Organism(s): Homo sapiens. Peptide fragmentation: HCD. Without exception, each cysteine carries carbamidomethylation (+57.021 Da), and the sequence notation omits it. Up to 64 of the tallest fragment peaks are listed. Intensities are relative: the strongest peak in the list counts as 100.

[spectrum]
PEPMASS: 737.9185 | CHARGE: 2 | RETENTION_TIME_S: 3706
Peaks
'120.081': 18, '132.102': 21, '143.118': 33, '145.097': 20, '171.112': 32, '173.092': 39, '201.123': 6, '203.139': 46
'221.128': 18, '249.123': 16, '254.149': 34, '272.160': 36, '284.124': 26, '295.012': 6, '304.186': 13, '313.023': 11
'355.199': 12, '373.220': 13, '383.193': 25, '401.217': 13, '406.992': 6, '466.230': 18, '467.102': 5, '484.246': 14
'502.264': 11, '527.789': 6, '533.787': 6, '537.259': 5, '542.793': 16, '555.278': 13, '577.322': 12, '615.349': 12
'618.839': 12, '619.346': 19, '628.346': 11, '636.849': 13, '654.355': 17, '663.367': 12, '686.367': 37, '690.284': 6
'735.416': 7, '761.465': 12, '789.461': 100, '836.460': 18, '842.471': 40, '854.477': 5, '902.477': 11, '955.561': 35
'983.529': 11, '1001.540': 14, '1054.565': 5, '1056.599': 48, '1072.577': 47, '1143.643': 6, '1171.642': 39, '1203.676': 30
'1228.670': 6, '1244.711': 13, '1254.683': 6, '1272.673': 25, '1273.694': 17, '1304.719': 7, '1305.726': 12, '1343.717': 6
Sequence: GLTFTLRPGEVTAL (confidence 0.99)
Theoretical neutral mass: 1473.8191 Da
Precursor error: +2.2 ppm
Matched intensity: 74%
Bonds covered: 10 of 13
Residues the ladder does not order: G1-L2, P8-E10
Annotated peaks:
imm(F): 120.081
y1: 132.102
a2: 143.118
int(TA-CO): 145.097
b2: 171.112
int(TA): 173.092
int(VT): 201.123
y2: 203.139
int(TF-CO): 221.128
int(TF): 249.123
b3-H2O: 254.149
b3: 272.160
int(PGE): 284.124
y3: 304.186
int(PGEV): 383.193
b4-H2O: 401.217
b5-H2O: 502.264
b10-H2O^2+: 527.789
int(PGEVTA): 555.278
b11-H2O^2+: 577.322
b6-H2O: 615.349
b12^2+: 636.849
b13-H2O^2+: 663.367
y7: 686.367
a7: 761.465
b7: 789.461
y8: 842.471
y9: 955.561
b10-H2O: 1054.565
y10: 1056.599
b10: 1072.577
a11: 1143.643
b11: 1171.642
y11: 1203.676
b12-H2O: 1254.683
y12: 1304.719
b13: 1343.717